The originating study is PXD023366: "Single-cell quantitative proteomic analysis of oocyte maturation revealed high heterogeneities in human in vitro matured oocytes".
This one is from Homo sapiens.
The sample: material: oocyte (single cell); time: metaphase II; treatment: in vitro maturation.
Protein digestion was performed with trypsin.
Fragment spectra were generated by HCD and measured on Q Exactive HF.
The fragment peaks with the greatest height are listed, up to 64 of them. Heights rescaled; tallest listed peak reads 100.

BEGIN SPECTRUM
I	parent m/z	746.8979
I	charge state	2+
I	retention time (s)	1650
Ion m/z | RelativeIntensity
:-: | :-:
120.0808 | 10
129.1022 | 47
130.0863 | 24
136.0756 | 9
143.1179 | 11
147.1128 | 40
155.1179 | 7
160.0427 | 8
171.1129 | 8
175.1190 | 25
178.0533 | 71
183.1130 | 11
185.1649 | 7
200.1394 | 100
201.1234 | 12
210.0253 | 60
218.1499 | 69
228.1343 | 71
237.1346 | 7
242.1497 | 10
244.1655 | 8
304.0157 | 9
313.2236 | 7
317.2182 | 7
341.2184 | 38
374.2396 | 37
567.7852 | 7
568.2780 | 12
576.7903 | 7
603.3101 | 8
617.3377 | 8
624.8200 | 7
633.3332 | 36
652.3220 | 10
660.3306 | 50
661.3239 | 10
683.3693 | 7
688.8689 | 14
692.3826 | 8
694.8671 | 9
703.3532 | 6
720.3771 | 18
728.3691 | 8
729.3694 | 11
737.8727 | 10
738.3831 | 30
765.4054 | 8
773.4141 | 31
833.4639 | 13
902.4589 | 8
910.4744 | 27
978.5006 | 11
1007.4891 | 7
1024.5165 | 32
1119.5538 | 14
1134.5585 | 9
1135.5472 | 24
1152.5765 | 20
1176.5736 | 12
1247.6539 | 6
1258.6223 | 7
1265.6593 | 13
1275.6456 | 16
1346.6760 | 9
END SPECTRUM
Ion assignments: {"y1-H2O+": 129.10, "y1-NH3+": 130.09, "LG-CO internal": 143.12, "y1+": 147.11, "LG internal": 171.11, "a2+": 200.14, "y2-NH3+": 201.12, "y2+": 218.15, "b2+": 228.13, "LQ internal": 242.15, "a3+": 313.22, "y3+": 317.22, "b3+": 341.22, "y4+": 374.24, "y11-H2O++": 567.79, "y11-NH3++": 568.28, "y11++": 576.79, "y6+": 603.31, "y12-NH3++": 624.82, "y12++": 633.33, "y7+": 660.33, "a6+": 692.38, "b6-NH3+": 703.35, "b6+": 720.38, "parent-NH3++": 738.38, "y8+": 773.41, "b7+": 833.46, "y9+": 910.47, "y10-NH3+": 1007.49, "y10+": 1024.52, "b10+": 1119.55, "y11-H2O+": 1134.56, "y11-NH3+": 1135.55, "y11+": 1152.58, "b11+": 1176.57, "y12-H2O+": 1247.65, "b12-NH3+": 1258.62, "y12+": 1265.66, "b12+": 1275.65, "b13+": 1346.68}
Top hit: NLLQNHLGNDGVAK, 99%
Formula: C63H105N21O21
Precursor error: +1.2 ppm
Share of listed intensity explained: 72%
Taxon: Homo sapiens
Observed mass: 1491.781 Da
Order not fixed by the main ion series: N1-L2, N9-D10